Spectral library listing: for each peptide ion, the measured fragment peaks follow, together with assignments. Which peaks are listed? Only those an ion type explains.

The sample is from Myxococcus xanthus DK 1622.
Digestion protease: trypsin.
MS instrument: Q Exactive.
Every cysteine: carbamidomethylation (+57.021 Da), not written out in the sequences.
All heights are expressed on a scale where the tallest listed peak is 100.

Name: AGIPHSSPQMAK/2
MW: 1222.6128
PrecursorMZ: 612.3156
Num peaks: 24
86.10 100 immonium L/I
101.07 24 a2+
104.05 14 immonium M
110.07 12 immonium H
129.10 31 y1-H2O+
130.09 15 y1-NH3+
147.11 25 y1+
207.12 15 PH-CO internal
218.15 15 y2+
225.10 4 HS internal
235.12 48 PH internal
242.15 4 b3+
322.15 4 PHS internal
349.19 4 y3+
443.21 33 y8++
482.74 27 y9-H2O++
491.74 87 y9++
574.30 14 y5+
634.30 4 PHSSPQ internal
661.33 10 y6+
748.37 46 y7+
875.43 9 b9+
885.42 13 y8+
982.48 30 y9+
Match confidence: 99%

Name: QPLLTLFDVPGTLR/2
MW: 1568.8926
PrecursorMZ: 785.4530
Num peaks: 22
120.08 45 immonium F
175.12 46 y1+
183.15 8 PL-CO internal
187.14 9 LT-CO internal
197.13 9 VP internal
208.11 23 b2-H2O+
209.09 7 b2-NH3+
211.14 22 PL internal
215.14 17 LT internal
226.12 6 b2+
339.20 6 b3+
536.31 6 b5-NH3+
543.33 27 y5+
642.39 51 y6+
757.42 26 y7+
776.45 100 precursor-H2O++
904.49 43 y8+
910.50 21 b8-H2O+
1017.57 28 y9+
1118.63 43 y10+
1231.71 7 y11+
1344.79 20 y12+
Match confidence: 99%